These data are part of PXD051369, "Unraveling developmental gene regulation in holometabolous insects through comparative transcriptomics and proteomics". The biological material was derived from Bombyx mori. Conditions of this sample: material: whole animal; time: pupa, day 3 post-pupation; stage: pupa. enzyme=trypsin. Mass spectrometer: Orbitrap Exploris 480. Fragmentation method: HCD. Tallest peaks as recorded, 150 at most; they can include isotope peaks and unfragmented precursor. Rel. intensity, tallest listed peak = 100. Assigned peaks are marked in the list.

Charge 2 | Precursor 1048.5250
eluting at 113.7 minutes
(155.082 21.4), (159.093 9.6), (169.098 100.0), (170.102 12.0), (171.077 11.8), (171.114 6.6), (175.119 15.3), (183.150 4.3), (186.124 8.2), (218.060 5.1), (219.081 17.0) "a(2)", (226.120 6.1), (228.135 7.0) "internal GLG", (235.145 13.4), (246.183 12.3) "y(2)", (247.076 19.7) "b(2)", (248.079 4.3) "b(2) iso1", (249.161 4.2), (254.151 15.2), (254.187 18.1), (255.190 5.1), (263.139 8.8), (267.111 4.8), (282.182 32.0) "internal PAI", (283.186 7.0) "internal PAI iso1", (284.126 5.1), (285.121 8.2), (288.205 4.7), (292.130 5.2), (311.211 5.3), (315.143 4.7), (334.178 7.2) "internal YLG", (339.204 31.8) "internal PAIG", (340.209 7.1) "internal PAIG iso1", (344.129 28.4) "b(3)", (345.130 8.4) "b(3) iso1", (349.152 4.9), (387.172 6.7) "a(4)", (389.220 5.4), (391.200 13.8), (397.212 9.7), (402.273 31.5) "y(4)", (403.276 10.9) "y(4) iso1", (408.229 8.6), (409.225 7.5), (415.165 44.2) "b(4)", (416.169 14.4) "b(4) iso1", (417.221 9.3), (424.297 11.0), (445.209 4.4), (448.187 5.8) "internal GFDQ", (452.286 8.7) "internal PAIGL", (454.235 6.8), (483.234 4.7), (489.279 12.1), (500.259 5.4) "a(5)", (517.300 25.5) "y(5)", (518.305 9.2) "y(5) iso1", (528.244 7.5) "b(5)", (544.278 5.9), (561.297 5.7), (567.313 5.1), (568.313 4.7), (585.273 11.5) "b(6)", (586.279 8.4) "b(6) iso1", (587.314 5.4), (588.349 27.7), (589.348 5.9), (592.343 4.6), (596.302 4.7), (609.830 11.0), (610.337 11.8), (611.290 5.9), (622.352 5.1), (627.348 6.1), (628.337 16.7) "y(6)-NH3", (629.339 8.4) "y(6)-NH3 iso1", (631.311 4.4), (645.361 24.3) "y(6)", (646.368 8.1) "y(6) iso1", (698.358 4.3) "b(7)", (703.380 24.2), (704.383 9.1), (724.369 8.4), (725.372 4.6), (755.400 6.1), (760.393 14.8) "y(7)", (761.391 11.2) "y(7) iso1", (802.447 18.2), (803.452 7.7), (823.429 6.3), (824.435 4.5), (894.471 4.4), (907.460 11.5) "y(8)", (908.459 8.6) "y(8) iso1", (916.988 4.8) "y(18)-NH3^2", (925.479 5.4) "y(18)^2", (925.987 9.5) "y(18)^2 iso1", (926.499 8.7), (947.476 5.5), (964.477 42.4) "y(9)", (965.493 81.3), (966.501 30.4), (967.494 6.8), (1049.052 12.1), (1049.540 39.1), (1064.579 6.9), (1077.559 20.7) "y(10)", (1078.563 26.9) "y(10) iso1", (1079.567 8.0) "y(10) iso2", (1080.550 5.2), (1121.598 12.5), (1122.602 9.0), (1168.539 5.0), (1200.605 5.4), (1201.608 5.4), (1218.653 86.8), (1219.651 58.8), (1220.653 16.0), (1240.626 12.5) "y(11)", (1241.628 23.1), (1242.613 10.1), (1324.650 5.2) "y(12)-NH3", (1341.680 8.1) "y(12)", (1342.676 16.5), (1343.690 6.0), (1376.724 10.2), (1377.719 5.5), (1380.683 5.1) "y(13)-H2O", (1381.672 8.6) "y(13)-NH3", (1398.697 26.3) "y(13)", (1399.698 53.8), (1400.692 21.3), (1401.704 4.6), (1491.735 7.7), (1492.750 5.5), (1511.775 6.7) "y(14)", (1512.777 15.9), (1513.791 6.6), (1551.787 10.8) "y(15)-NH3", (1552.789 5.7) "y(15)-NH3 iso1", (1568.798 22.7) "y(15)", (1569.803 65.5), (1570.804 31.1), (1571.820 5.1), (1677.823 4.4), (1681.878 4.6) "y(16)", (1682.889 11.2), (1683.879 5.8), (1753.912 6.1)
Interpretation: DMPAIGLGTYLGFDQN[+0.9840]GVVK
Posterior probability: 99%
Alternative assignments: -
Modifications: deamidation on N16 | Precursor mass error: +2.8 ppm | Explained intensity: 35% | Cleavages seen: 16 of 19 | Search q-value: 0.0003 | From protein: 3DE-3beta-reductase (101735876, A0A1B2G267) | Location: 33-52 | Taxon: Bombyx mori | Residues whose order the peaks leave open: D1-M2, G17-V18, V19-K20